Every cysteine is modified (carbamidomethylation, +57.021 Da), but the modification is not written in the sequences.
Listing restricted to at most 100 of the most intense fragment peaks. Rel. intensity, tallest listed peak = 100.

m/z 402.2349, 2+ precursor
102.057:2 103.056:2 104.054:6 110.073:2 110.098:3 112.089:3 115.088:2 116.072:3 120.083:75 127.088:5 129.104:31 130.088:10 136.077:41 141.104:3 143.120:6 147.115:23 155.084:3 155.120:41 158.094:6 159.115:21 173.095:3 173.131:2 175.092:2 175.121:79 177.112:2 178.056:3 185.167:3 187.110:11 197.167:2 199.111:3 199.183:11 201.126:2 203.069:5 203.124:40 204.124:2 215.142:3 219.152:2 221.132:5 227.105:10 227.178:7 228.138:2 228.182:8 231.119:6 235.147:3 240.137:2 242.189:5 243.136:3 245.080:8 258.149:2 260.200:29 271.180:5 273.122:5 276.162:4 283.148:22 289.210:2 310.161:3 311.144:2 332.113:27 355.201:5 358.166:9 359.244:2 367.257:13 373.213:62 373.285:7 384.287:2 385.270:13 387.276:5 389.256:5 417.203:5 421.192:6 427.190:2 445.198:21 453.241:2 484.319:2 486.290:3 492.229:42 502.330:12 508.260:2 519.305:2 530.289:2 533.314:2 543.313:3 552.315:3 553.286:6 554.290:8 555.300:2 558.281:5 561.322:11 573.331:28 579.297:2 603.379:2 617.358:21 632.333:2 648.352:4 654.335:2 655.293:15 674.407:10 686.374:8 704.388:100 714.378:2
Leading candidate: VSDEILK
Probability: 99%
Precursor mass error: +14.4 ppm
Matched intensity: 31%
Backbone bonds with an ion: 6 of 6
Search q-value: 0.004
Observed mass: 802.455 Da
Ions assigned:
y6	704.388
y1-H2O	129.104
y2	260.200
SDE internal	332.113
y1	147.115
y5	617.358
a2	159.115
SDEI internal	445.198
y4	502.330
b2	187.110
y1-NH3	130.088
DEI internal	358.166
y6-H2O	686.374
y3	373.285
y2-H2O	242.189
imm(E)	102.057
y4-H2O	484.319

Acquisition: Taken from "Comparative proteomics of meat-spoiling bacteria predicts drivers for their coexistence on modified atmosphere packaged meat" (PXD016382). The sample: material: bacterial cells; medium: meat simulation medium; time: exponential growth phase. The protein sample was treated with trypsin for digestion. Peptides were fragmented with HCD and the spectra were recorded on Q Exactive HF-X.